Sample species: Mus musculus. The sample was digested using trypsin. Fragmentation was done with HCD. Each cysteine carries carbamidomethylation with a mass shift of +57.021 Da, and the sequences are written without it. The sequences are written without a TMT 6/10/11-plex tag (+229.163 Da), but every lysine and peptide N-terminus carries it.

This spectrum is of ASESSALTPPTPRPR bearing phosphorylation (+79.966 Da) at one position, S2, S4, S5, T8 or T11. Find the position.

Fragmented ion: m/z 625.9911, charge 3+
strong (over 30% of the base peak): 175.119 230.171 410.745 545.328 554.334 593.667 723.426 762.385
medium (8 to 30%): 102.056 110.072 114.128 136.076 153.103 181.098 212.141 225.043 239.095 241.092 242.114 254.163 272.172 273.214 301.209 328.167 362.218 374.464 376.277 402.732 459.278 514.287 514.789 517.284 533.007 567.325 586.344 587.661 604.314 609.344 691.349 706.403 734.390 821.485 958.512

A modification at T8 accounts for b5 at 691.349 and b6 at 762.385, whereas one at S5 does not. On the basis of y6++ at 362.218, y7++ at 410.745 and y6 at 723.426, the site that fits is T8, not T11. The observation of b4 at 604.314, b5 at 691.349 and b6 at 762.385 is consistent with T8 and inconsistent with S4. It is on T8, making the peptide ASESSALT[Phospho]PPTPRPR.

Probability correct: 0.99
Identified fragments: 410.745 -> y7++, 762.385 -> b6, 230.171 -> whole tag, 723.426 -> y6, 175.119 -> y1, 362.218 -> y6++, 691.349 -> b5, 958.512 -> b8-H3PO4, 272.172 -> y2, 517.284 -> b3, 706.403 -> y6-NH3, 604.314 -> b4, 734.390 -> a6, 273.214 -> a1, 609.344 -> y5-NH3, 254.163 -> y2-H2O, 301.209 -> b1, 102.056 -> imm(E)